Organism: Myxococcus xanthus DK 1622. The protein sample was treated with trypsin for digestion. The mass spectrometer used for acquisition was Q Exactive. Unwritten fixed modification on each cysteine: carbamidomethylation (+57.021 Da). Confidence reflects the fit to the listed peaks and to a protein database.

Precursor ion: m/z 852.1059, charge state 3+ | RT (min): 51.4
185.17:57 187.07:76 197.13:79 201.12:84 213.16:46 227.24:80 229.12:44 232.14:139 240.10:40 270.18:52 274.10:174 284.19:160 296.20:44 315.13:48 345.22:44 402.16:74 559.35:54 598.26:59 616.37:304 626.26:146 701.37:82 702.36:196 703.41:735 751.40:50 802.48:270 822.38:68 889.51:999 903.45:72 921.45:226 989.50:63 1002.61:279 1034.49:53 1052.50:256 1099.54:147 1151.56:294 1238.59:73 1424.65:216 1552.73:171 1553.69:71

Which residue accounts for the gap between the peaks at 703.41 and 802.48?
The distance between the peaks is 99.07, which fits the residue mass of valine (V), 99.07.

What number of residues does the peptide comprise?
The peptide is 24 residues long.

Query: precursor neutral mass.
(m/z − 1.00728) × 3 = 2553.296 Da.

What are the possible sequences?
#1 EVEMHPVVMVSGEQISVSGTIIGR, firm, 99%

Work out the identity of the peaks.
232.14	y2
345.22	y3
559.35	y5
616.37	y6
703.41	y7
802.48	y8
889.51	y9
1002.61	y10
229.12	b2
626.26	b5
822.38	b7
921.45	b8
1052.50	b9
1151.56	b10
1238.59	b11
1424.65	b13
1552.73	b14
903.45	b8-H2O
1034.49	b9-H2O
201.12	a2
187.07	int. GE
197.13	int. PV
274.10	int. SGE
296.20	int. PVV
315.13	int. GEQ
402.16	int. SGEQ

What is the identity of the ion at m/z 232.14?
Ion: y2. m/z: 232.14. Corresponds to the last 2 residues (GR), charge 1+.

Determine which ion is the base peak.
m/z 889.51 corresponds to y9, i.e. the last 9 residues (SVSGTIIGR), charge 1+.

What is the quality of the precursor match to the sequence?
Calc. m/z 852.1050, error +1.1 ppm.